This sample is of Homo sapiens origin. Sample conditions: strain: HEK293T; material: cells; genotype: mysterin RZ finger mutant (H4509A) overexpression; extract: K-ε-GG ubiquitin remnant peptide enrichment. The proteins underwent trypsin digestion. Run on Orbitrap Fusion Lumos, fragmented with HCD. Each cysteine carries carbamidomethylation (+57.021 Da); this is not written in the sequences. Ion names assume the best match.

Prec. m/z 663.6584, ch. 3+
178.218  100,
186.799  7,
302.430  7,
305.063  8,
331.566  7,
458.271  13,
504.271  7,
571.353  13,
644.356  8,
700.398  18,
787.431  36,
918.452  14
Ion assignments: 458.27 (y4), 571.35 (y5), 700.40 (y6), 787.43 (y7)
Sequence: TCK(gg)FVSSFMSELSPVR
Certainty: fairly confident, 90%
Elemental formula: C86H137N23O27S2
Precursor error: +1.9 ppm
Share of listed intensity explained: 34%
Backbone bonds with an ion: 4 of 15
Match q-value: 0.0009
Protein match: Mini-chromosome maintenance complex-binding protein (MCMBP, Q9BTE3)
Protein positions: 333-348
Protein's organism: Homo sapiens
Precursor neutral mass: 1987.953 Da
Order not fixed by the main ion series: T1-M9, S13-R16